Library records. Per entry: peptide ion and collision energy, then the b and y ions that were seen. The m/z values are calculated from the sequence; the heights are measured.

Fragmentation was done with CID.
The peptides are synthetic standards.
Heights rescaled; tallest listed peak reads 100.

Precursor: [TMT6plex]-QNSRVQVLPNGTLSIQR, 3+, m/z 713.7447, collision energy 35
358.2288 ... 12 b1
359.2163 ... 3 y6^2
416.2616 ... 3 y3
472.2717 ... 28 b2
493.2749 ... 12 y9^2
503.2936 ... 7 y4
521.3038 ... 33 b7^2
549.8170 ... 7 y10^2
559.3038 ... 3 b3
577.8458 ... 100 b8^2
616.3777 ... 9 y5
626.3722 ... 7 b9^2
663.3804 ... 3 y12^2
683.3936 ... 9 b10^2
717.4254 ... 2 y6
762.4282 ... 16 b12^2
774.4468 ... 12 y7
790.9652 ... 2 y14^2
814.4733 ... 2 b5
818.9703 ... 16 b13^2
834.4812 ... 9 y15^2
862.4863 ... 29 b14^2
888.4897 ... 14 y8
891.5027 ... 19 y16^2
919.0283 ... 10 b15^2
942.5319 ... 3 b6
983.0576 ... 40 b16^2
985.5425 ... 91 y9
1041.6002 ... 7 b7
1098.6266 ... 9 y10
1154.6843 ... 12 b8
1197.6949 ... 7 y11
1424.8220 ... 3 y13

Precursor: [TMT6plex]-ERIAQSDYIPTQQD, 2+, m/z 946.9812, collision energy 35
390.1619 ... 2 y3
515.3139 ... 10 b2
588.2624 ... 44 y5
596.8116 ... 7 b8^2
653.3536 ... 9 b9^2
699.4351 ... 2 b4
701.3464 ... 7 y6
752.4039 ... 3 b11^2
816.4332 ... 9 b12^2
827.4937 ... 4 b5
864.4098 ... 3 y7
880.4625 ... 13 b13^2
914.5257 ... 2 b6
1029.5526 ... 34 b7
1192.6160 ... 16 b8
1305.7001 ... 100 b9
1503.8004 ... 3 b11
1534.7496 ... 1 y13
1631.8590 ... 3 b12

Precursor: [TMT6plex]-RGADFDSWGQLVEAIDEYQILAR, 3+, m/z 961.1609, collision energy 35
315.1821 ... 4 b4^2
359.2401 ... 9 y3
443.2928 ... 2 b2
446.7480 ... 22 y7^2
472.3242 ... 11 y4
489.7458 ... 9 b7^2
514.3299 ... 4 b3
560.8035 ... 1 y9^2
582.7854 ... 5 b8^2
600.3828 ... 7 y5
611.2961 ... 2 b9^2
629.3568 ... 9 b4
660.8433 ... 10 y11^2
675.3254 ... 60 b10^2
731.8674 ... 58 b11^2
763.4461 ... 23 y6
766.9196 ... 2 y13^2
776.4252 ... 1 b5
781.4017 ... 68 b12^2
830.9489 ... 3 y14^2
845.9230 ... 100 b13^2
859.4596 ... 2 y15^2
881.4415 ... 72 b14^2
891.4522 ... 24 b6
892.4887 ... 41 y7
937.9836 ... 31 b15^2
952.4993 ... 7 y16^2
978.4843 ... 2 b7
995.4970 ... 34 b16^2
996.0153 ... 14 y17^2
1007.5156 ... 64 y8
1053.5287 ... 3 y18^2
1060.0183 ... 26 b17^2
1120.5997 ... 45 y9
1127.0630 ... 2 y19^2
1141.5499 ... 11 b18^2
1164.5636 ... 6 b8
1184.5764 ... 1 y20^2
1191.6368 ... 46 y10
1205.5792 ... 18 b19^2
1220.0950 ... 1 y21^2
1221.5850 ... 7 b9
1248.6057 ... 1 y22^2
1262.1213 ... 19 b20^2
1318.6633 ... 26 b21^2
1320.6794 ... 70 y11
1349.6436 ... 8 b10
1354.1819 ... 13 b22^2
1419.7478 ... 27 y12
1462.7277 ... 4 b11
1532.8319 ... 12 y13
1561.7960 ... 5 b12
1660.8905 ... 2 y14
1690.8386 ... 3 b13
1717.9119 ... 3 y15
1989.9868 ... 2 b16
1991.0233 ... 8 y17

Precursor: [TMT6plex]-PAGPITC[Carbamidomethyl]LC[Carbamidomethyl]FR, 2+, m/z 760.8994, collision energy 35
322.1874 ... 8 y2
327.2230 ... 3 b1
378.1700 ... 2 y5^2
398.2601 ... 47 b2
428.6938 ... 3 y6^2
455.2816 ... 54 b3
482.2180 ... 10 y3
485.2359 ... 2 y7^2
533.7623 ... 3 y8^2
552.3343 ... 7 b4
562.2730 ... 4 y9^2
595.3021 ... 10 y4
597.7916 ... 5 y10^2
665.4184 ... 57 b5
755.3327 ... 5 y5
766.4661 ... 12 b6
856.3804 ... 32 y6
926.4967 ... 34 b7
969.4645 ... 7 y7
1039.5808 ... 33 b8
1066.5172 ... 96 y8
1123.5387 ... 100 y9
1194.5758 ... 29 y10
1199.6115 ... 24 b9
1346.6798 ... 23 b10

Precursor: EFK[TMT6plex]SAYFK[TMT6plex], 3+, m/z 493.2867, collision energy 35
188.6415 ... 1 y1^2
262.1757 ... 6 y2^2
277.1183 ... 4 b2
317.6917 ... 6 b3^2
343.7074 ... 39 y3^2
361.2077 ... 4 b4^2
376.2757 ... 70 y1
379.2259 ... 14 y4^2
396.7263 ... 56 b5^2
422.7419 ... 6 y5^2
478.2580 ... 100 b6^2
523.3442 ... 89 y2
551.7922 ... 23 b7^2
601.3709 ... 10 y6^2
634.3762 ... 9 b3
674.9051 ... 2 y7^2
686.4075 ... 80 y3
721.4082 ... 2 b4
757.4446 ... 5 y4
792.4453 ... 10 b5

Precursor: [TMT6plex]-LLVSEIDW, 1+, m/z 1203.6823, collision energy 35
343.2543 ... 14 b1
456.3383 ... 70 b2
555.4067 ... 100 b3
642.4388 ... 37 b4
649.2828 ... 5 y5
748.3512 ... 1 y6
771.4814 ... 83 b5
861.4352 ... 6 y7
884.5654 ... 6 b6
999.5924 ... 16 b7

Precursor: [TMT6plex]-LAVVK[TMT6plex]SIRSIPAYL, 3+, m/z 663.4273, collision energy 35
295.1652 ... 11 y2
343.2543 ... 8 b1
414.2914 ... 7 b2
463.2551 ... 18 y4
485.3467 ... 8 b5^2
513.3598 ... 7 b3
528.8627 ... 5 b6^2
576.3392 ... 4 y5
585.4047 ... 7 b7^2
612.4282 ... 5 b4
688.9268 ... 3 y10^2
706.9713 ... 27 b9^2
738.4610 ... 9 y11^2
763.5134 ... 58 b10^2
787.9952 ... 11 y12^2
812.0397 ... 19 b11^2
819.4723 ... 3 y7
823.5137 ... 18 y13^2
847.5583 ... 100 b12^2
929.0900 ... 28 b13^2
932.5564 ... 1 y8
1019.5884 ... 4 y9